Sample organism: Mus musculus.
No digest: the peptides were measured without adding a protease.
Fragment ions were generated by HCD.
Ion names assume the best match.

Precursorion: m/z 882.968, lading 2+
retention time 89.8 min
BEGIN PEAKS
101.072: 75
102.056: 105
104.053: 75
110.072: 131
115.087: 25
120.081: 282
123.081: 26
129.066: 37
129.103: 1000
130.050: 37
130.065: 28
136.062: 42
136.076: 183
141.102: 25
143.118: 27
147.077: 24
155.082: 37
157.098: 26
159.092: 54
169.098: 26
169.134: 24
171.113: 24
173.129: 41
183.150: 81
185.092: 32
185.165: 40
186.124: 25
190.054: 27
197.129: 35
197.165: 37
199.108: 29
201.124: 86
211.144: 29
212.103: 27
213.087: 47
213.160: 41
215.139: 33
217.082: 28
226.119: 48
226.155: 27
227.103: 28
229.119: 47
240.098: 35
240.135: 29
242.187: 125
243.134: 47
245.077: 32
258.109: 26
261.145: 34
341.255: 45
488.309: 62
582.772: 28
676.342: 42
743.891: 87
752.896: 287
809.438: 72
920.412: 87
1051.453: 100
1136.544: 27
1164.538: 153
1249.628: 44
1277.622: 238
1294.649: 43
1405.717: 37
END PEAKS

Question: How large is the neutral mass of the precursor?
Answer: It comes to 1763.921 Da, via (m/z − 1.00728) × 2.

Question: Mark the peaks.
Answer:
m/z 752.90: b12(2+)
m/z 1277.62: b10
m/z 136.08: immonium Y
m/z 1164.54: b9
m/z 102.06: immonium E
m/z 1051.45: b8
m/z 920.41: b7
m/z 743.89: b12-18(2+)
m/z 104.05: immonium M
m/z 101.07: immonium Q
m/z 809.44: b13(2+)
m/z 488.31: y4
m/z 243.13: y2-18
m/z 341.26: int(LKV)
m/z 1249.63: a10
m/z 676.34: b5
m/z 130.05: y1-18
m/z 1405.72: b11
m/z 261.15: y2
m/z 582.77: b9(2+)
m/z 1136.54: a9

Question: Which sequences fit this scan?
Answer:
* RQYLDEDMLLKVLE (99%)

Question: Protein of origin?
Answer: Secretogranin-2 (Scg2, Q03517), residues 582 to 595.

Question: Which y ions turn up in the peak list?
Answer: y2 and y4.

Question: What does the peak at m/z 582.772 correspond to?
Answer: m/z 582.772 is identified as b9(2+), representing the first 9 residues (RQYLDEDML), charge 2+.

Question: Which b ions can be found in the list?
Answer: b5, b7, b8, b9, b10, b11, b12 and b13.